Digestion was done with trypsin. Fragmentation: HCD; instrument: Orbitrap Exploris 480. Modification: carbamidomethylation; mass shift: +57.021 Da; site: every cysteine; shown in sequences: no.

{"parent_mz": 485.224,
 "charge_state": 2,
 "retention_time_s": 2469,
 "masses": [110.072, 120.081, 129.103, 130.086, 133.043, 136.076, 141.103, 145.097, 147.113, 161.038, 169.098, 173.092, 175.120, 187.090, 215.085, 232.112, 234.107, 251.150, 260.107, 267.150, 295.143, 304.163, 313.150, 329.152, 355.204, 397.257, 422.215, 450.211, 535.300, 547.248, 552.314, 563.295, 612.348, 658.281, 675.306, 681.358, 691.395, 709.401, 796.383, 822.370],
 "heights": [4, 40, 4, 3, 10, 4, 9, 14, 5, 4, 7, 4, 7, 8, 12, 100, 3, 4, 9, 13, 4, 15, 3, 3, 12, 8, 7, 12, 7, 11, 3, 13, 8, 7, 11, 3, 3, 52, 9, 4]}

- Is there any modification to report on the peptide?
  No modifications to list.

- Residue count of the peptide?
  8 residues.

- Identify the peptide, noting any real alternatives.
  - FFQGADER (0.99)

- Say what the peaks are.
  175.120 is y(1) +R, 304.163 is y(2) +E, 547.248 is y(5) +GAD, 675.306 is y(6) +Q, 822.370 is y(7) +F, 295.143 is b(2) +FF, 658.281 is y(6)-NH3, 329.152 is y(6)-H2O²⁺, 267.150 is a(2), 120.081 is imm. F